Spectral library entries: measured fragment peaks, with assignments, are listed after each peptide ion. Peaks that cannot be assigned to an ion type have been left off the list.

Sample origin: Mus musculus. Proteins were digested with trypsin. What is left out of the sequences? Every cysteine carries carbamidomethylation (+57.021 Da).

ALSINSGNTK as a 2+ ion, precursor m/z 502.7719
129.102 100 y1-H2O
130.086 7 y1-NH3
147.113 21 y1
157.133 63 a2
173.128 21 int(LS-CO)
183.113 9 int(LS-H2O)
185.128 22 b2
201.123 13 int(LS)
254.150 8 b3-H2O
272.162 6 b3
362.203 6 y3
419.227 7 y4
506.257 14 y5
603.270 7 y6-NH3
620.299 39 y6
733.383 15 y7
820.415 51 y8
Reliability: very high, 99%